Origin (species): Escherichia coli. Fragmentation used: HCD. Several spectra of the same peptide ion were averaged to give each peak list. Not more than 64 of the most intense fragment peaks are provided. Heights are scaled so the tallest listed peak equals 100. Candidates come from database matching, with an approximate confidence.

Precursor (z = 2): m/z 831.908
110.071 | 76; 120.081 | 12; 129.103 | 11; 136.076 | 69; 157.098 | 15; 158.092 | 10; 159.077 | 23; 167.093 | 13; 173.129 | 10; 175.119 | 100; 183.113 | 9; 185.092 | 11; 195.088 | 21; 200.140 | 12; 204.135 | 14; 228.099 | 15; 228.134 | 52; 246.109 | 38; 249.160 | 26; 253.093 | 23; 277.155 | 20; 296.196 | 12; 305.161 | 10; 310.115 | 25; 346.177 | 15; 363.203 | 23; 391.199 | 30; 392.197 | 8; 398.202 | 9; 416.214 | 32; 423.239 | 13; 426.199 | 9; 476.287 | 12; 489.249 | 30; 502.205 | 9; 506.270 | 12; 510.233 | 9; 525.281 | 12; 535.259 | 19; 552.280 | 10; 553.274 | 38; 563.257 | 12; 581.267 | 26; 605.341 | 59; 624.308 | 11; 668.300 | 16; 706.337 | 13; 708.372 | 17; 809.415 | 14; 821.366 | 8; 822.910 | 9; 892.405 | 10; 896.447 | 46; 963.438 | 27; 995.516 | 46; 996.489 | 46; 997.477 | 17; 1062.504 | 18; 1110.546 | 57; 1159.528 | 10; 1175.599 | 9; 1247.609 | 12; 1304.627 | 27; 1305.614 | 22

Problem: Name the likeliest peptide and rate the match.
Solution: TGSIGHDVSTGVEFTR (high, 99%)

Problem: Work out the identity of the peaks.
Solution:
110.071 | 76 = imm(H); 120.081 | 12 = imm(F); 129.103 | 11 = int GV-CO; 136.076 | 69 = unknown; 157.098 | 15 = int GV; 158.092 | 10 = y1-NH3; 159.077 | 23 = b2; 167.093 | 13 = int GH-CO; 173.129 | 10 = unknown; 175.119 | 100 = y1; 183.113 | 9 = unknown; 185.092 | 11 = unknown; 195.088 | 21 = int GH; 200.140 | 12 = unknown; 204.135 | 14 = unknown; 228.099 | 15 = b3-H2O; 228.134 | 52 = unknown; 246.109 | 38 = b3; 249.160 | 26 = unknown; 253.093 | 23 = int HD; 277.155 | 20 = unknown; 296.196 | 12 = unknown; 305.161 | 10 = unknown; 310.115 | 25 = int GHD; 346.177 | 15 = unknown; 363.203 | 23 = unknown; 391.199 | 30 = unknown; 392.197 | 8 = unknown; 398.202 | 9 = b5-H2O; 416.214 | 32 = b5; 423.239 | 13 = y3; 426.199 | 9 = unknown; 476.287 | 12 = unknown; 489.249 | 30 = unknown; 502.205 | 9 = unknown; 506.270 | 12 = unknown; 510.233 | 9 = unknown; 525.281 | 12 = a6; 535.259 | 19 = b6-H2O; 552.280 | 10 = y4; 553.274 | 38 = b6; 563.257 | 12 = unknown; 581.267 | 26 = unknown; 605.341 | 59 = unknown; 624.308 | 11 = y11(2+); 668.300 | 16 = b7; 706.337 | 13 = unknown; 708.372 | 17 = y6; 809.415 | 14 = y7; 821.366 | 8 = unknown; 822.910 | 9 = precursor-H2O(2+); 892.405 | 10 = unknown; 896.447 | 46 = y8; 963.438 | 27 = unknown; 995.516 | 46 = y9; 996.489 | 46 = unknown; 997.477 | 17 = unknown; 1062.504 | 18 = unknown; 1110.546 | 57 = y10; 1159.528 | 10 = unknown; 1175.599 | 9 = unknown; 1247.609 | 12 = y11; 1304.627 | 27 = y12; 1305.614 | 22 = y12 13C

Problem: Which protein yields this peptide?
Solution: Catecholate siderophore receptor Fiu (fiu, P75780), residues 387 to 402.